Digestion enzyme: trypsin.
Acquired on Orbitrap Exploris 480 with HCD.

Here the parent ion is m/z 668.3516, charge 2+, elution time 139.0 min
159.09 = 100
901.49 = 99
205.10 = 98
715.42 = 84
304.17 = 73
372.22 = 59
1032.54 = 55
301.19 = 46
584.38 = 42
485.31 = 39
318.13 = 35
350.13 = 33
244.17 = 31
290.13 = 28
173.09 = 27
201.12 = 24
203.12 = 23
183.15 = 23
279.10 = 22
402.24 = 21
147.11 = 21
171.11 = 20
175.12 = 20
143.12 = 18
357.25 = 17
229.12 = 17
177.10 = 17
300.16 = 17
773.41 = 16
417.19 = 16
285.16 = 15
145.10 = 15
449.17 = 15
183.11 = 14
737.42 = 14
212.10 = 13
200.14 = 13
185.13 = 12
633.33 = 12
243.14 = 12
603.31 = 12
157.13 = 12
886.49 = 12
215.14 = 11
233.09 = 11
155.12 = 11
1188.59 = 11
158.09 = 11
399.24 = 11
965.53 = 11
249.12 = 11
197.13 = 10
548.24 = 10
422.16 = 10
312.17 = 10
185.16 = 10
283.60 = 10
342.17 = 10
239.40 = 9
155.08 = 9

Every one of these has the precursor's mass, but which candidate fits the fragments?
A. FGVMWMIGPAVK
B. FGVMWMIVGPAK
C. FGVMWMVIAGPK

Answer: C (FGVMWMVIAGPK).

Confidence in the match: almost certain, 99%
Assignments:
y1: 147.11
int GP: 155.08
int IA-CO: 157.13
imm. W: 159.09
a2: 177.10
int IA: 185.13
b2: 205.10
y2: 244.17
int MW-CO: 290.13
y3: 301.19
b3: 304.17
int MW: 318.13
y4: 372.22
b4-H2O: 417.19
int MWM: 449.17
y5: 485.31
int VMWM: 548.24
y6: 584.38
y7: 715.42
y8: 901.49
y9: 1032.54